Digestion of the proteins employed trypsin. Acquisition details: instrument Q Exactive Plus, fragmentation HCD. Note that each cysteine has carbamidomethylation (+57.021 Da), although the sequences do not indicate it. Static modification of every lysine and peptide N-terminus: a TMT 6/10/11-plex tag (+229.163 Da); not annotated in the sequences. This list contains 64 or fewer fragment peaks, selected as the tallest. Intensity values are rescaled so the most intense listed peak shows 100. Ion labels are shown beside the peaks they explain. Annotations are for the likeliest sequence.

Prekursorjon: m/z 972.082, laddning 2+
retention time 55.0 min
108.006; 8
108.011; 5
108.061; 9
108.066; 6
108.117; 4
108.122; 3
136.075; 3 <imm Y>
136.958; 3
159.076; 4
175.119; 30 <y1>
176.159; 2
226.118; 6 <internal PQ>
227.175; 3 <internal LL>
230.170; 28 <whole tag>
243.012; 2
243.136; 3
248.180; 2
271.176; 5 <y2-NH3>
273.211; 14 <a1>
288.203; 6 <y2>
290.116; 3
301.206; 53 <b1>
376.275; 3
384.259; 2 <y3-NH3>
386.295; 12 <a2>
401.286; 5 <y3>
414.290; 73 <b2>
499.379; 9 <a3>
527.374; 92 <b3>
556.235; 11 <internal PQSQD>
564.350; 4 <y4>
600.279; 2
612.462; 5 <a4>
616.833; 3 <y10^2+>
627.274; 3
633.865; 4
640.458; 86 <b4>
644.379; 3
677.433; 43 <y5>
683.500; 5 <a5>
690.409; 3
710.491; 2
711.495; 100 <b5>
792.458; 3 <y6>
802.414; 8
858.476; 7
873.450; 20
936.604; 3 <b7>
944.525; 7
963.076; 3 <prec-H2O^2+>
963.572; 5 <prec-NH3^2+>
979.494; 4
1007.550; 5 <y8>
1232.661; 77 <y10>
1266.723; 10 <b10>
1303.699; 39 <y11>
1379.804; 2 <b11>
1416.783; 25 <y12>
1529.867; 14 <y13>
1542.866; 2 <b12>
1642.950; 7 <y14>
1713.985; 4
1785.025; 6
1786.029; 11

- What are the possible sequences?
  * ALLLAPQSQDLYILR [confident]

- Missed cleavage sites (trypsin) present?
  No site was missed.

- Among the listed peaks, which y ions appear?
  y1, y2, y3, y4, y5, y6, y8, y10, y11, y12, y13 and y14.